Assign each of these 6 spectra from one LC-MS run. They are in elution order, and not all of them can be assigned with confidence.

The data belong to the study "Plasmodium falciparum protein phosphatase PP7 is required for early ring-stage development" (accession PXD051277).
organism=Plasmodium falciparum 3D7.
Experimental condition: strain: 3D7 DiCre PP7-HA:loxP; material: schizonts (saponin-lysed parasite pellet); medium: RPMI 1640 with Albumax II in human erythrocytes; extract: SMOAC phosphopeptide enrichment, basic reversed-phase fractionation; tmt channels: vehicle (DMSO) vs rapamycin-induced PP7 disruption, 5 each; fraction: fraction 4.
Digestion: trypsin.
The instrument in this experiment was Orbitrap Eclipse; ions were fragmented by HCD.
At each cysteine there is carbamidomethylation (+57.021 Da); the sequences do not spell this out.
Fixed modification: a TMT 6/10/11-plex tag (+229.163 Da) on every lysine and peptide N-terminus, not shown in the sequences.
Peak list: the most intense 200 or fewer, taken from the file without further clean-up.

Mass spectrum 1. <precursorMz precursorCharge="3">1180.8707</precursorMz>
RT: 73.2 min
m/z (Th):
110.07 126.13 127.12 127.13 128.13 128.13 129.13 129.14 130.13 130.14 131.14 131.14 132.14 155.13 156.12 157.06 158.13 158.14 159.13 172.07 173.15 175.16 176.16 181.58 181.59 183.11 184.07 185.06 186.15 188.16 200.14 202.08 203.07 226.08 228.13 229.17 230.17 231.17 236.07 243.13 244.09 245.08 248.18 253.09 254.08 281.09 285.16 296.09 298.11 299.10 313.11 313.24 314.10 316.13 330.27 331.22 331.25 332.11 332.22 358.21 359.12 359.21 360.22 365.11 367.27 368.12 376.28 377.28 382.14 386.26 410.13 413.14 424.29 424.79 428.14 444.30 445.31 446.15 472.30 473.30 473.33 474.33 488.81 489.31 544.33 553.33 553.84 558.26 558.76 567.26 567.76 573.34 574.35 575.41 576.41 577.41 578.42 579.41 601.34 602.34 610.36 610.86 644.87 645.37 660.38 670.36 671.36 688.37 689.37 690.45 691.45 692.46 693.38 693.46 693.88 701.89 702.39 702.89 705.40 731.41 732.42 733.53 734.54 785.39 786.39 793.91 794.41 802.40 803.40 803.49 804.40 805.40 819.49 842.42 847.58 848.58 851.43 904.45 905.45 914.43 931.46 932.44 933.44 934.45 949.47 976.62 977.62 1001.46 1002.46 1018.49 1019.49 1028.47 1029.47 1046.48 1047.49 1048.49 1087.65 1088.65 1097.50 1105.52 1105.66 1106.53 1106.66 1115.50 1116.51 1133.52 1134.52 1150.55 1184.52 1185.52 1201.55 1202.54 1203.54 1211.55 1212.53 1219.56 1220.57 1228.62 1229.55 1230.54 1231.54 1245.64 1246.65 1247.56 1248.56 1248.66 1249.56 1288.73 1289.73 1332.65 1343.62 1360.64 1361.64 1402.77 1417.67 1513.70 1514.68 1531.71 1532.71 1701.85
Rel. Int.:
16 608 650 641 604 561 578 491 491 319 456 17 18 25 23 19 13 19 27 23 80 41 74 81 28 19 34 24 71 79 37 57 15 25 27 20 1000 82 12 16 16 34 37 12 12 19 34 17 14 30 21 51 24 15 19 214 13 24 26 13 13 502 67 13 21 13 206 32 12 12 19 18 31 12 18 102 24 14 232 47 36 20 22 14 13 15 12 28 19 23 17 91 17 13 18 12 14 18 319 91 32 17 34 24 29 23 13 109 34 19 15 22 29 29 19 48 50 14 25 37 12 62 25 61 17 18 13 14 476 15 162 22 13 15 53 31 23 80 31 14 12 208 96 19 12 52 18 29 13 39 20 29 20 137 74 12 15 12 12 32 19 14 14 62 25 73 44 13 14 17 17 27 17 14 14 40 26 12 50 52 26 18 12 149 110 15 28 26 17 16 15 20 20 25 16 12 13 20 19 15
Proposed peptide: EIESDENSNIGNINS(ph)DNS(ph)NEENKK [99%]
Modifications: phosphorylation on S15 and phosphorylation on S18
Calculated monoisotopic mass: 3539.5911 Da
Neutral mass: 3539.590 Da
Residues whose order the peaks leave open: I13-S18
Fragment ions:
376.28,y1
733.53,y2
367.27,y2(2+)
847.58,y3
424.29,y3(2+)
976.62,y4
488.81,y4(2+)
1105.66,y5
553.33,y5(2+)
610.36,y6(2+)
359.21,b1
472.30,b2
601.34,b3
688.37,b4
803.40,b5
932.44,b6
1046.48,b7
1133.52,b8
1247.56,b9
1360.64,b10
1417.67,b11
1531.71,b12
1087.65,y5-H2O
544.33,y5-H2O(2+)
1288.73,y7-H3PO4
644.87,y7-H3PO4(2+)
1402.77,y8-H3PO4
701.89,y8-H3PO4(2+)
670.36,b4-H2O
785.39,b5-H2O
914.43,b6-H2O
1028.47,b7-H2O
1115.50,b8-H2O
1229.55,b9-H2O
1230.54,b9-NH3
1343.62,b10-NH3
1513.70,b12-H2O
1514.68,b12-NH3
331.22,a1
444.30,a2
573.34,a3
660.38,a4
904.45,a6
1018.49,a7
1105.52,a8
1219.56,a9
1332.65,a10
172.07,internal GN
184.07,internal NS-H2O
185.06,internal SD-H2O
200.14,internal NI-CO
202.08,internal NS
203.07,internal SD
226.08,internal EN-H2O
228.13,internal NI
243.13,internal IE
244.09,internal EN
245.08,internal DE
285.16,internal NIG
298.11,internal NSN-H2O
314.10,internal ESD-H2O
316.13,internal NSN
332.11,internal ESD
359.12,internal DEN
446.15,internal SDEN
230.17,whole tag
126.13,tag reporter
127.12,tag reporter
127.13,tag reporter
128.13,tag reporter
128.13,tag reporter
129.13,tag reporter
129.14,tag reporter
130.13,tag reporter
130.14,tag reporter
131.14,tag reporter
131.14,tag reporter
132.14,tag reporter+i
231.17,whole tag+i
332.22,a1+i
360.22,b1+i
377.28,y1+i
424.79,y3(2+)+i
445.31,a2+i
473.30,b2+i
489.31,y4(2+)+i
553.84,y5(2+)+i
574.35,a3+i
602.34,b3+i
610.86,y6(2+)+i
645.37,y7-H3PO4(2+)+i
671.36,b4-H2O+i
689.37,b4+i
702.39,y8-H3PO4(2+)+i
702.89,y8-H3PO4(2+)+2i
734.54,y2+i
786.39,b5-H2O+i
804.40,b5+i
805.40,b5+2i
848.58,y3+i
905.45,a6+i
933.44,b6+i
934.45,b6+2i
977.62,y4+i
1019.49,a7+i
1029.47,b7-H2O+i
1047.49,b7+i
1048.49,b7+2i
1088.65,y5-H2O+i
1106.53,a8+i
1106.66,y5+i
1116.51,b8-H2O+i
1134.52,b8+i
1220.57,a9+i
1231.54,b9-NH3+i
1248.56,b9+i
1249.56,b9+2i
1289.73,y7-H3PO4+i
1361.64,b10+i
1532.71,b12+i

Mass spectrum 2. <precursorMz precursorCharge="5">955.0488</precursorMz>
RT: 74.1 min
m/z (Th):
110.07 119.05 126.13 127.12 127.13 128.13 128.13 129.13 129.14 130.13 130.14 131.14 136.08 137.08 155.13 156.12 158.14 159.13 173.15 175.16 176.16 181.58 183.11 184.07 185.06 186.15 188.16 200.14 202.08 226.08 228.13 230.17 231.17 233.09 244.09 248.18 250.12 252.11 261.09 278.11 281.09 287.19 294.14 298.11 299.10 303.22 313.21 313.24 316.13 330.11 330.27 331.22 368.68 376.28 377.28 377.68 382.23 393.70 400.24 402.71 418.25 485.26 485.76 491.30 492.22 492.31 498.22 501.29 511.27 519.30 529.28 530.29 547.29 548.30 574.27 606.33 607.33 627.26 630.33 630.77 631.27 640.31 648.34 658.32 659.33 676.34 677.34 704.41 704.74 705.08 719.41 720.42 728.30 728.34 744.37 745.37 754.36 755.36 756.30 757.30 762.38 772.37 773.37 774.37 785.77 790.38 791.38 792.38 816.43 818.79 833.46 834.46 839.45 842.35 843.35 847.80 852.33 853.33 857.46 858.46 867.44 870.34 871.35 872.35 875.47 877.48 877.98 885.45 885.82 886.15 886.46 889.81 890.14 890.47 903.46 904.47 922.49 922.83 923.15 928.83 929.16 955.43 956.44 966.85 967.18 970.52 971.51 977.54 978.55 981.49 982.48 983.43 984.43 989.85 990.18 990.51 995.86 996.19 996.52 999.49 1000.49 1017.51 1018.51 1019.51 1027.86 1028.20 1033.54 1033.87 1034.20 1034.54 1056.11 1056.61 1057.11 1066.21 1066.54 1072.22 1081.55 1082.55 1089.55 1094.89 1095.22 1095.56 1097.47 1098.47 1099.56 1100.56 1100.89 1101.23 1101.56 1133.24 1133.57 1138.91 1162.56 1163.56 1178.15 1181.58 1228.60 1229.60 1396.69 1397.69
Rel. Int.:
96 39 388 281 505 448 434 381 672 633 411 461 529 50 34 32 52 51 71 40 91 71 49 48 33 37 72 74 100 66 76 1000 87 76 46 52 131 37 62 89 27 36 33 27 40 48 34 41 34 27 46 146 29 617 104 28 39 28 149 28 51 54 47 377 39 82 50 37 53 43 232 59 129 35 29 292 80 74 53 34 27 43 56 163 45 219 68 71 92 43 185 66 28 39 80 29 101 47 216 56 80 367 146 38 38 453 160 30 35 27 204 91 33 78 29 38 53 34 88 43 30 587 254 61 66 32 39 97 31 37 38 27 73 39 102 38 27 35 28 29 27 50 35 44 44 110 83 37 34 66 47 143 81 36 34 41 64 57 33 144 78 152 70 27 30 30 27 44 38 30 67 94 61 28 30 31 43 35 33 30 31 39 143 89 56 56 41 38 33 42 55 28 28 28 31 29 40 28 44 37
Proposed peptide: TS(ph)EENINYNSNNSNENSVQDKKS(ph)VEEHNIDDK [90%]
Modifications: phosphorylation on S2 and phosphorylation on S23
Calculated monoisotopic mass: 4770.2107 Da
Neutral mass: 4770.208 Da
Residues whose order the peaks leave open: Y8-V24
Fragment ions:
376.28,y1
491.30,y2
606.33,y3
719.41,y4
833.46,y5
970.52,y6
1099.56,y7
1228.60,y8
331.22,b1
498.22,b2
627.26,b3
756.30,b4
870.34,b5
983.43,b6
1097.47,b7
816.43,y5-NH3
1081.55,y7-H2O
1396.69,y10-H3PO4
877.48,y11-H3PO4(2+)
1056.11,y12-H3PO4(2+)
400.24,b2-H3PO4
529.28,b3-H3PO4
658.32,b4-H3PO4
772.37,b5-H3PO4
852.33,b5-H2O
885.45,b6-H3PO4
999.49,b7-H3PO4
1162.56,b8-H3PO4
303.22,a1
728.30,a4
842.35,a5
955.43,a6
184.07,internal NS-H2O
200.14,internal NI-CO
202.08,internal NS
226.08,internal EN-H2O
228.13,internal NI
244.09,internal EN
250.12,internal NY-CO
252.11,internal HN
278.11,internal NY
298.11,internal NSN-H2O
316.13,internal NSN
110.07,H immonium
136.08,Y immonium
230.17,whole tag
126.13,tag reporter
127.12,tag reporter
127.13,tag reporter
128.13,tag reporter
128.13,tag reporter
129.13,tag reporter
129.14,tag reporter
130.13,tag reporter
130.14,tag reporter
131.14,tag reporter
137.08,Y immonium+i
231.17,whole tag+i
377.28,y1+i
492.31,y2+i
530.29,b3-H3PO4+i
607.33,y3+i
659.33,b4-H3PO4+i
720.42,y4+i
757.30,b4+i
773.37,b5-H3PO4+i
774.37,b5-H3PO4+2i
834.46,y5+i
843.35,a5+i
853.33,b5-H2O+i
871.35,b5+i
872.35,b5+2i
877.98,y11-H3PO4(2+)+i
886.46,b6-H3PO4+i
956.44,a6+i
971.51,y6+i
984.43,b6+i
1000.49,b7-H3PO4+i
1056.61,y12-H3PO4(2+)+i
1057.11,y12-H3PO4(2+)+2i
1082.55,y7-H2O+i
1098.47,b7+i
1100.56,y7+i
1101.56,y7+2i
1163.56,b8-H3PO4+i
1229.60,y8+i
1397.69,y10-H3PO4+i

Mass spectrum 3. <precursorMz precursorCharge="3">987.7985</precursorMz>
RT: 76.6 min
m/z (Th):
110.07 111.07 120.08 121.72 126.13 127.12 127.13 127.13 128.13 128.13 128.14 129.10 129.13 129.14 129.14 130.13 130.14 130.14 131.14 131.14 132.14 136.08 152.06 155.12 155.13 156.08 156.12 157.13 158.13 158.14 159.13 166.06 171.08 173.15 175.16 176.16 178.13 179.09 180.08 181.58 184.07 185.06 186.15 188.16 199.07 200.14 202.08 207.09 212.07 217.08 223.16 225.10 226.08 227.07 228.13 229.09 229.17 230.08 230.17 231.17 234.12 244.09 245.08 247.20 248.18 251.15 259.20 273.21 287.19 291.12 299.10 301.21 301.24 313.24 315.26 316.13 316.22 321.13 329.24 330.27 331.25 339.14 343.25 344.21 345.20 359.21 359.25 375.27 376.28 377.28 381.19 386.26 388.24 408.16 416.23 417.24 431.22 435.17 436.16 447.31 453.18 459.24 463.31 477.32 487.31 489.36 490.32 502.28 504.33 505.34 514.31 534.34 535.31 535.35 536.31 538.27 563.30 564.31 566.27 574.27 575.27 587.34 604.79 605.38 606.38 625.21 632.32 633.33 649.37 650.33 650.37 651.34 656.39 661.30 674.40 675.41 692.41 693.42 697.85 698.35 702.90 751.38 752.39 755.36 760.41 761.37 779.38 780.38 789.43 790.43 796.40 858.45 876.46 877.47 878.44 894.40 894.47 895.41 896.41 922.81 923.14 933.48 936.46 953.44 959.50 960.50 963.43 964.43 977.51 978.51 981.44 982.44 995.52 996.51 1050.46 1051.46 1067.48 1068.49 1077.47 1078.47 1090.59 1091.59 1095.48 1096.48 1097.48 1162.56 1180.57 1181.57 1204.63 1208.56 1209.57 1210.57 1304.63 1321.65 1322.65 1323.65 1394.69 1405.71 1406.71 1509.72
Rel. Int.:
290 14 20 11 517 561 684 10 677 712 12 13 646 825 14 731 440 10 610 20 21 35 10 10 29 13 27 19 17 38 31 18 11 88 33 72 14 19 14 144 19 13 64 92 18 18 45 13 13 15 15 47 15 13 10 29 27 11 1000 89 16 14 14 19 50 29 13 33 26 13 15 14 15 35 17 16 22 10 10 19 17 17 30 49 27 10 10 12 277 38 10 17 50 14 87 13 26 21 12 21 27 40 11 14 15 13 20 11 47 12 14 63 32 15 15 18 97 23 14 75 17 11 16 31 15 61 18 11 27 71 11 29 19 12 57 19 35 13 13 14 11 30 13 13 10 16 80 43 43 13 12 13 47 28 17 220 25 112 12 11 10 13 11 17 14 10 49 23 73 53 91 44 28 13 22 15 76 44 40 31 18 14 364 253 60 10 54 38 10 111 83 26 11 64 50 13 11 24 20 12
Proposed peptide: GEFSEDSNIIHS(ph)NNITSDSTQK [35%] or GEFSEDSNIIHSNNIT(ph)SDSTQK [25%] or GEFSEDSNIIHSNNITS(ph)DSTQK [20%] or GEFSEDSNIIHSNNITSDS(ph)TQK [15%]
The peaks do not settle the modification site.
Neutral mass: 2960.374 Da
Fragment ions under the best match:
376.28,y1
504.33,y2
605.38,y3
692.41,y4
894.47,y6
995.52,y7
287.19,b1
416.23,b2
563.30,b3
650.33,b4
779.38,b5
894.40,b6
981.44,b7
1095.48,b8
1208.56,b9
1321.65,b10
359.25,y1-NH3
487.31,y2-NH3
674.40,y4-H2O
789.43,y5-H2O
876.46,y6-H2O
977.51,y7-H2O
1090.59,y8-H2O
1204.63,y9-H2O
1405.71,y11-H3PO4
632.32,b4-H2O
761.37,b5-H2O
963.43,b7-H2O
1077.47,b8-H2O
1304.63,b10-NH3
259.20,a1
388.24,a2
535.31,a3
751.38,a5
953.44,a7
1067.48,a8
1180.57,a9
184.07,internal SN-H2O
199.07,internal SE-H2O
200.14,internal NI-CO
202.08,internal SN
217.08,internal SE
223.16,internal IH-CO
227.07,internal ED-H2O
228.13,internal NI
229.09,internal NN
245.08,internal ED
251.15,internal IH
110.07,H immonium
120.08,F immonium
230.17,whole tag
126.13,tag reporter
127.12,tag reporter
127.13,tag reporter
127.13,tag reporter
128.13,tag reporter
128.13,tag reporter
128.14,tag reporter
129.13,tag reporter
129.14,tag reporter
129.14,tag reporter
130.13,tag reporter
130.14,tag reporter
130.14,tag reporter
131.14,tag reporter
131.14,tag reporter
111.07,H immonium+i
132.14,tag reporter+i
231.17,whole tag+i
377.28,y1+i
417.24,b2+i
505.34,y2+i
536.31,a3+i
564.31,b3+i
606.38,y3+i
633.33,b4-H2O+i
651.34,b4+i
675.41,y4-H2O+i
693.42,y4+i
752.39,a5+i
780.38,b5+i
790.43,y5-H2O+i
877.47,y6-H2O+i
895.41,b6+i
896.41,b6+2i
964.43,b7-H2O+i
978.51,y7-H2O+i
982.44,b7+i
996.51,y7+i
1068.49,a8+i
1078.47,b8-H2O+i
1091.59,y8-H2O+i
1096.48,b8+i
1097.48,b8+2i
1181.57,a9+i
1209.57,b9+i
1210.57,b9+2i
1322.65,b10+i
1323.65,b10+2i
1406.71,y11-H3PO4+i

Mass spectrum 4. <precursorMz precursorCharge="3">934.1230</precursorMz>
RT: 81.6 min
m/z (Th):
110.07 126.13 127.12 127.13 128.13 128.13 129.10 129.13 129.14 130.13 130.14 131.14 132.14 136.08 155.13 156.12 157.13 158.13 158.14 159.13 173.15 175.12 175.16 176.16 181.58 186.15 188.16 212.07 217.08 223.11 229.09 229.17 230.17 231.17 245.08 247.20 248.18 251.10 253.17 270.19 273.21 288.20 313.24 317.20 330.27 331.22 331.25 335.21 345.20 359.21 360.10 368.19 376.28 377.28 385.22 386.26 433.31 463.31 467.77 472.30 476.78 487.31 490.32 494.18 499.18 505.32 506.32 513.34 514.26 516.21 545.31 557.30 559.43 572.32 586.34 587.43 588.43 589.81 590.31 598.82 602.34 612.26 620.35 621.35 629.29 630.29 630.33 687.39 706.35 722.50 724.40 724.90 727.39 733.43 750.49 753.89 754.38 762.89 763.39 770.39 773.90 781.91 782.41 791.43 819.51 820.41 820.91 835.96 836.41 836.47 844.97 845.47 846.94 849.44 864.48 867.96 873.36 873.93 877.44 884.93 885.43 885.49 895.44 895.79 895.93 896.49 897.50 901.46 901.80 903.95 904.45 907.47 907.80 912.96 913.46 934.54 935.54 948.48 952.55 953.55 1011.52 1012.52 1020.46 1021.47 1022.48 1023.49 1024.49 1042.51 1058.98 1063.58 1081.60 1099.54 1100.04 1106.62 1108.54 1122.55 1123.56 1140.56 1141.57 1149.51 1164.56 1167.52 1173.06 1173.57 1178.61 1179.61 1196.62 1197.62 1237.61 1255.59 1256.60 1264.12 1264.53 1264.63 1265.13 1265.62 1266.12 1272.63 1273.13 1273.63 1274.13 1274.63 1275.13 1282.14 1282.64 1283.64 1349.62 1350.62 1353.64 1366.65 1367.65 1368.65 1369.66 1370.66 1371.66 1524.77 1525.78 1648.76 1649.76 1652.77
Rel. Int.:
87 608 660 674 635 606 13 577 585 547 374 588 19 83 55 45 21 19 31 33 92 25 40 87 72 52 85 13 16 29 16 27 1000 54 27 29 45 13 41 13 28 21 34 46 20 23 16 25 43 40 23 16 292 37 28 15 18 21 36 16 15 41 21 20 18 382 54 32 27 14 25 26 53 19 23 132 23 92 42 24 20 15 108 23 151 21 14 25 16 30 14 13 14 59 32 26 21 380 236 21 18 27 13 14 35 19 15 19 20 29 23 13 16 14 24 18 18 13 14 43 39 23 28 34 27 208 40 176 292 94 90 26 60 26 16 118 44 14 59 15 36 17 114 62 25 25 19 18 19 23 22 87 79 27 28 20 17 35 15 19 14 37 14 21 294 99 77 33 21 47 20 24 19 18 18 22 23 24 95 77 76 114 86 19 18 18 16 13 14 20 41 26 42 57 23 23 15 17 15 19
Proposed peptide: KYS(ph)DEDIRDEDYIDEK [99%]
Modifications: phosphorylation on S3
Calculated monoisotopic mass: 2799.3460 Da
Neutral mass: 2799.347 Da
Residues whose order the peaks leave open: S3-D4
Fragment ions:
376.28,y1
505.32,y2
253.17,y2(2+)
620.35,y3
733.43,y4
896.49,y5
1011.52,y6
1140.56,y7
1255.59,y8
706.35,y9(2+)
1524.77,y10
762.89,y10(2+)
820.41,y11(2+)
884.93,y12(2+)
587.43,b1
750.49,b2
487.31,y2-H2O
602.34,y3-H2O
1122.55,y7-H2O
753.89,y10-H2O(2+)
819.51,b3-H3PO4
467.77,b4-H3PO4(2+)
1063.58,b5-H3PO4
1178.61,b6-H3PO4
589.81,b6-H3PO4(2+)
724.40,b8-H3PO4(2+)
781.91,b9-H3PO4(2+)
903.95,b11-H3PO4(2+)
1099.54,b14-H3PO4(2+)
559.43,a1
722.50,a2
901.46,precursor-H3PO4(3+)
217.08,internal DE-CO
245.08,internal DE
270.19,internal IR
360.10,internal DED
385.22,internal DIR
514.26,internal EDIR
516.21,internal RDED
136.08,Y immonium
230.17,whole tag
126.13,tag reporter
127.12,tag reporter
127.13,tag reporter
128.13,tag reporter
128.13,tag reporter
129.13,tag reporter
129.14,tag reporter
130.13,tag reporter
130.14,tag reporter
131.14,tag reporter
132.14,tag reporter+i
231.17,whole tag+i
377.28,y1+i
506.32,y2+i
588.43,b1+i
590.31,b6-H3PO4(2+)+i
621.35,y3+i
724.90,b8-H3PO4(2+)+i
754.38,y10-H2O(2+)+i
763.39,y10(2+)+i
782.41,b9-H3PO4(2+)+i
820.91,y11(2+)+i
885.43,y12(2+)+i
897.50,y5+i
901.80,precursor-H3PO4(3+)+i
904.45,b11-H3PO4(2+)+i
1012.52,y6+i
1100.04,b14-H3PO4(2+)+i
1123.56,y7-H2O+i
1141.57,y7+i
1179.61,b6-H3PO4+i
1256.60,y8+i
1525.78,y10+i

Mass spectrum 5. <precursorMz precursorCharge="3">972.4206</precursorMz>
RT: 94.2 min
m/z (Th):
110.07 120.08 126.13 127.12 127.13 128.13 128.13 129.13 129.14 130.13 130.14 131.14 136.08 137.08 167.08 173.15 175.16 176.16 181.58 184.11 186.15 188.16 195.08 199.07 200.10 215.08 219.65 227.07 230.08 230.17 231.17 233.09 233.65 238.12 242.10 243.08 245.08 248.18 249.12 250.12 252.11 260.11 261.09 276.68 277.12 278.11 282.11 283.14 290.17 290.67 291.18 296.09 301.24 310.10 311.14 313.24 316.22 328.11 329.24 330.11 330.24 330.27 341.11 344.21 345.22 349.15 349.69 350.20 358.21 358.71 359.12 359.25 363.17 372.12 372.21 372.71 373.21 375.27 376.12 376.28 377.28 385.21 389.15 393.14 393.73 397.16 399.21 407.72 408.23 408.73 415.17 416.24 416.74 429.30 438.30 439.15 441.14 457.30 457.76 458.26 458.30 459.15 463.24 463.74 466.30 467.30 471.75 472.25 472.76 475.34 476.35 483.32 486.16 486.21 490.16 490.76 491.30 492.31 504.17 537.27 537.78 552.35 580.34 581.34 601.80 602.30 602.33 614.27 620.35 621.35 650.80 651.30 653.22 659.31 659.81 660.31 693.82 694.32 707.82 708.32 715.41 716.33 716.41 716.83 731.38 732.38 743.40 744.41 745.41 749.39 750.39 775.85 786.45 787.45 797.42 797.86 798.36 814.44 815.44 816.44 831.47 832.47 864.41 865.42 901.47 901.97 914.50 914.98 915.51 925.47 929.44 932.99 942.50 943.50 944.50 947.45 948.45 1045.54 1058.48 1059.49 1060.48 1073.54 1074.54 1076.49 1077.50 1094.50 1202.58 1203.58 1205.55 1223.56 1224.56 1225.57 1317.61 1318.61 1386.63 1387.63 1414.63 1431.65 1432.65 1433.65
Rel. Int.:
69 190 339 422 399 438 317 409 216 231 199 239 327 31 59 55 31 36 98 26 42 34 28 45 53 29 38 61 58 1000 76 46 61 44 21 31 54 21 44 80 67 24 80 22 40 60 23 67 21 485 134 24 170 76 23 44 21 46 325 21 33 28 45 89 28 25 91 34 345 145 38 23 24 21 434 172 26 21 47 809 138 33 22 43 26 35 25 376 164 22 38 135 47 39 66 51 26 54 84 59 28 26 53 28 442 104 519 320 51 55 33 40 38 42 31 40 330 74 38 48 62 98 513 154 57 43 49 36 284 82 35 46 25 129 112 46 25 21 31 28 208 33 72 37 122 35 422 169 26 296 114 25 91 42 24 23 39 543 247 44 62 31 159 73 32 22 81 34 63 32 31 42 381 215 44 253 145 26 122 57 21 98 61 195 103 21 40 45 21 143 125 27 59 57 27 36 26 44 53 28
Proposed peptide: VHNYAQMEDNYFET(ph)DEEDK [99%]
Modifications: phosphorylation on T14
Calculated monoisotopic mass: 2914.2410 Da
Neutral mass: 2914.240 Da
Residues whose order the peaks leave open: F12-T14
Fragment ions:
376.28,y1
491.30,y2
620.35,y3
749.39,y4
864.41,y5
329.24,b1
466.30,b2
233.65,b2(2+)
580.34,b3
290.67,b3(2+)
743.40,b4
372.21,b4(2+)
814.44,b5
407.72,b5(2+)
942.50,b6
471.75,b6(2+)
1073.54,b7
537.27,b7(2+)
1202.58,b8
601.80,b8(2+)
1317.61,b9
659.31,b9(2+)
1431.65,b10
716.33,b10(2+)
797.86,b11(2+)
359.25,y1-NH3
602.33,y3-H2O
731.38,y4-H2O
947.45,y6-H3PO4
1076.49,y7-H3PO4
1223.56,y8-H3PO4
1386.63,y9-H3PO4
693.82,y9-H3PO4(2+)
797.42,b5-NH3
399.21,b5-NH3(2+)
925.47,b6-NH3
463.24,b6-NH3(2+)
650.80,b9-NH3(2+)
1414.63,b10-NH3
707.82,b10-NH3(2+)
301.24,a1
438.30,a2
552.35,a3
715.41,a4
786.45,a5
914.50,a6
1045.54,a7
200.10,internal AQ
227.07,internal ED-H2O
230.08,internal DN
233.09,internal ME-CO
243.08,internal ME-H2O
245.08,internal ED
249.12,internal FE-CO
250.12,internal NY-CO
252.11,internal HN
260.11,internal QM
261.09,internal ME
277.12,internal FE
278.11,internal NY
283.14,internal YF-CO
311.14,internal YF
341.11,internal EDN-H2O
349.15,internal NYA
359.12,internal EDN
363.17,internal YAQ
376.12,internal MED
389.15,internal QME
393.14,internal DNY
415.17,internal HNY
486.21,internal HNYA
490.16,internal MEDN
504.17,internal QMED
110.07,H immonium
120.08,F immonium
136.08,Y immonium
230.17,whole tag
126.13,tag reporter
127.12,tag reporter
127.13,tag reporter
128.13,tag reporter
128.13,tag reporter
129.13,tag reporter
129.14,tag reporter
130.13,tag reporter
130.14,tag reporter
131.14,tag reporter
137.08,Y immonium+i
231.17,whole tag+i
291.18,b3(2+)+i
330.24,b1+i
372.71,b4(2+)+i
373.21,b4(2+)+2i
377.28,y1+i
408.23,b5(2+)+i
408.73,b5(2+)+2i
463.74,b6-NH3(2+)+i
467.30,b2+i
472.25,b6(2+)+i
472.76,b6(2+)+2i
492.31,y2+i
537.78,b7(2+)+i
581.34,b3+i
602.30,b8(2+)+i
621.35,y3+i
651.30,b9-NH3(2+)+i
659.81,b9(2+)+i
660.31,b9(2+)+2i
694.32,y9-H3PO4(2+)+i
708.32,b10-NH3(2+)+i
716.41,a4+i
716.83,b10(2+)+i
732.38,y4-H2O+i
744.41,b4+i
745.41,b4+2i
750.39,y4+i
787.45,a5+i
798.36,b11(2+)+i
815.44,b5+i
816.44,b5+2i
865.42,y5+i
915.51,a6+i
943.50,b6+i
944.50,b6+2i
948.45,y6-H3PO4+i
1074.54,b7+i
1077.50,y7-H3PO4+i
1203.58,b8+i
1224.56,y8-H3PO4+i
1225.57,y8-H3PO4+2i
1318.61,b9+i
1387.63,y9-H3PO4+i
1432.65,b10+i
1433.65,b10+2i

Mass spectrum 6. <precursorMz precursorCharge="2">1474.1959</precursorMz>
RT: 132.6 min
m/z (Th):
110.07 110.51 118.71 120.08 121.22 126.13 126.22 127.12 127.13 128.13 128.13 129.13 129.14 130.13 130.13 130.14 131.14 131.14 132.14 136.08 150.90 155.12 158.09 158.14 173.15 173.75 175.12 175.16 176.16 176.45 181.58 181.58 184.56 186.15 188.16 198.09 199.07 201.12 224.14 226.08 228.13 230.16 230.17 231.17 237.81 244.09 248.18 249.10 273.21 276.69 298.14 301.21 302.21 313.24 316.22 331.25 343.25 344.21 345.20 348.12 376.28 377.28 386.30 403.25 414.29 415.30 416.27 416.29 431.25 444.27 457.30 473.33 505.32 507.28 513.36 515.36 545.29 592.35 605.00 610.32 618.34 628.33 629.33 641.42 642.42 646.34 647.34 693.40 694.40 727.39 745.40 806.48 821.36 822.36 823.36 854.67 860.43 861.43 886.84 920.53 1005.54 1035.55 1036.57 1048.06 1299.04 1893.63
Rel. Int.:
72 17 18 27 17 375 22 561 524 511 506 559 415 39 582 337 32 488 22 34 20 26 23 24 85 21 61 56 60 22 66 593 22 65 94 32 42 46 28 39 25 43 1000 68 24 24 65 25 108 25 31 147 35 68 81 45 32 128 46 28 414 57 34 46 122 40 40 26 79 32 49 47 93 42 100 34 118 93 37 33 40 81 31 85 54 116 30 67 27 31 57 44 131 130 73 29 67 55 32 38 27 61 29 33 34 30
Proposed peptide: NSNTVDS(ph)SENVEEVVDNLTSEK [60%] or NSNTVDSS(ph)ENVEEVVDNLTSEK [35%]
The peaks do not settle the modification site.
Neutral mass: 2946.377 Da
Fragment ions under the best match:
376.28,y1
505.32,y2
592.35,y3
693.40,y4
806.48,y5
920.53,y6
1035.55,y7
344.21,b1
431.25,b2
545.29,b3
646.34,b4
745.40,b5
860.43,b6
628.33,b4-H2O
727.39,b5-H2O
316.22,a1
403.25,a2
618.34,a4
230.17,whole tag
126.13,tag reporter
127.12,tag reporter
127.13,tag reporter
128.13,tag reporter
128.13,tag reporter
129.13,tag reporter
129.14,tag reporter
130.13,tag reporter
130.13,tag reporter
130.14,tag reporter
131.14,tag reporter
131.14,tag reporter
132.14,tag reporter+i
231.17,whole tag+i
377.28,y1+i
629.33,b4-H2O+i
647.34,b4+i
694.40,y4+i
861.43,b6+i